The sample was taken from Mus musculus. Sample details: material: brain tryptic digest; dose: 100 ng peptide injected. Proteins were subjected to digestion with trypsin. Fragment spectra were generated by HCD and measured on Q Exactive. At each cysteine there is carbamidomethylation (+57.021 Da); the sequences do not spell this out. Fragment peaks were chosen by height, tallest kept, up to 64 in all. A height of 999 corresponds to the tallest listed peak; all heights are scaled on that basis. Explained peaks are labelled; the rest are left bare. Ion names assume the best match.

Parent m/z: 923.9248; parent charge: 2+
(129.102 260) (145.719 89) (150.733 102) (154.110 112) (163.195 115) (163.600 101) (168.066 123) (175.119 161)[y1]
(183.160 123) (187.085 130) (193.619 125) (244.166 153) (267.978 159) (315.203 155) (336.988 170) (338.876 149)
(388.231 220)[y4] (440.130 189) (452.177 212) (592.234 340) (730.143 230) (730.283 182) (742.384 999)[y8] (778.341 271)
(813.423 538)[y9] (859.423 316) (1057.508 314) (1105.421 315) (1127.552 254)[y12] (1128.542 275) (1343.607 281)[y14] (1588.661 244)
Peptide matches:
1. KMDESEANEAPAGEAAAR - high, 90%
PTMs: none; Monoisotopic mass: 1845.8163 Da; Precursor error: +10.1 ppm; Bonds covered: 6 of 17; Protein: Oxidation resistance protein 1 (Oxr1, Q4KMM3); Protein's organism: Mus musculus